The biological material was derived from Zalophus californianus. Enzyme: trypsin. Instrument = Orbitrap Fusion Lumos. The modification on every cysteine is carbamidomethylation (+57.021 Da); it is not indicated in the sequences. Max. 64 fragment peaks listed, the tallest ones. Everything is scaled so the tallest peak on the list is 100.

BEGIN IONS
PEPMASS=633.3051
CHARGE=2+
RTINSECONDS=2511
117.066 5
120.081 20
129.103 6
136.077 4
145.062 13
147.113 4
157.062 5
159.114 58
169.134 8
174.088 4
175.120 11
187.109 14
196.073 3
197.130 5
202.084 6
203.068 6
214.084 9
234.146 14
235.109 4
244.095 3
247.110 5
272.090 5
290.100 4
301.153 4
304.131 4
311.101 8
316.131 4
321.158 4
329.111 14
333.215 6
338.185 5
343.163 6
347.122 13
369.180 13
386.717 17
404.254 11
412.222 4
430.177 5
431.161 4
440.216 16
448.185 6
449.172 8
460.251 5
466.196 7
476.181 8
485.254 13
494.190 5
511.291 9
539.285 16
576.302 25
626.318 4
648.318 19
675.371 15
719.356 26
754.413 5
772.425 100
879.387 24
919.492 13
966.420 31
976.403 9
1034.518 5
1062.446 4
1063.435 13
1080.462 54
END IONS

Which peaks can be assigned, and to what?
y8 at 772.425 | y6 at 576.302 | Imm-F at 120.081 | y8(2+) at 386.717 | internal-PVGDA at 440.216 | internal-PVGDAV at 539.285 | y7 at 675.371 | y2 at 234.146 | b4-18 at 329.111 | b4 at 347.122 | b2 at 145.062 | internal-PVGD at 369.180 | y9 at 919.492 | y4 at 404.254 | b3-18 at 214.084 | b5-18 at 476.181 | internal-PV-28 at 169.134 | a5 at 466.196 | internal-VGDA at 343.163 | y3 at 333.215 | y1-18 at 129.103 | internal-SD at 203.068 | a2 at 117.066 | y8-18 at 754.413 | b5 at 494.190 | y7(2+) at 338.185 | y10 at 1034.518 | internal-SSD-18 at 272.090 | internal-PV at 197.130 | y9(2+) at 460.251 | y1 at 147.113 | internal-SSD at 290.100 | internal-GDA at 244.095

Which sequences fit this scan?
GSSDFPVGDAVSK
Est. probability: 99%
Probable second peptide in the scan: SVNSCAYFYR (2+, m/z 633.78): y1 at 175.120 | b2 at 187.109 | b3 at 301.153 | y3 at 485.254 | y4 at 648.318 | y5 at 719.356 | y6 at 879.387 | y7 at 966.420 | y8 at 1080.462